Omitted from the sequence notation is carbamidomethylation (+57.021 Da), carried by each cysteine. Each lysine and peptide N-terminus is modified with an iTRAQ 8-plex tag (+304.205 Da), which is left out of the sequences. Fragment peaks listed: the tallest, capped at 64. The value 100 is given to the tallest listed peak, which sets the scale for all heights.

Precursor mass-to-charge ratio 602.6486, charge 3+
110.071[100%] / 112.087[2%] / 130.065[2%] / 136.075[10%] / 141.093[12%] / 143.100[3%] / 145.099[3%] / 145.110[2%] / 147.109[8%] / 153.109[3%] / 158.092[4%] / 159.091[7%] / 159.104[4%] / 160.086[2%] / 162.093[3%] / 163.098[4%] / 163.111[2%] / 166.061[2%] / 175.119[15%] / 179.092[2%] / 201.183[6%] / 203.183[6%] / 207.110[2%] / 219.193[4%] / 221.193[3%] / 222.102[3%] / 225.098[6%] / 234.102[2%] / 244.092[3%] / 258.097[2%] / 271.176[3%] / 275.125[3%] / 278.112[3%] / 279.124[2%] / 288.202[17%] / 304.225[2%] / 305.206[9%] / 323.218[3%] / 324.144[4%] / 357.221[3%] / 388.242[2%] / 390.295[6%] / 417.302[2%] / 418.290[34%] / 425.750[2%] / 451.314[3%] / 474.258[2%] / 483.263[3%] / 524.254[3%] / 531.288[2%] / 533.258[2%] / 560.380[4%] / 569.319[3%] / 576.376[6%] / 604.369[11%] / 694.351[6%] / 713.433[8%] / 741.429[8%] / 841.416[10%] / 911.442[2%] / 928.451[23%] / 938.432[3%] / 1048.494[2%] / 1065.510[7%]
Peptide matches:
- IWHHSFYNELR	0.99
Mods: only the fixed ones | Formula: C78[13C]7H120N23[15N]O20 | Monoisotopic mass: 1804.9316 Da | Cleavages seen: 9 of 10 | Measured neutral mass: 1804.924 Da | Residues the ladder does not order: N8-E9
Peak labels:
immonium H	110.071
immonium R-NH3	112.087
immonium Y	136.075
y1-NH3	158.092
immonium W	159.091
y1	175.119
int(HS)	225.098
int(NE)	244.092
y2-NH3	271.176
int(HH)	275.125
int(YN)	278.112
y2	288.202
int(WH)	324.144
b1	418.290
b5-H2O++	474.258
b5++	483.263
y8-H2O++	524.254
y4	531.288
y8++	533.258
a2	576.376
b2	604.369
y5	694.351
a3	713.433
b3	741.429
y6	841.416
y7	928.451
y8-NH3	1048.494
y8	1065.510

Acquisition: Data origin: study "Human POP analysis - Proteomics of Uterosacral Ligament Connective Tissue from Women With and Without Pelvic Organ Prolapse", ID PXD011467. This sample is of Homo sapiens origin. Conditions of this sample: material: uterosacral ligament connective tissue. The enzyme used for digestion was trypsin. Acquired on Q Exactive.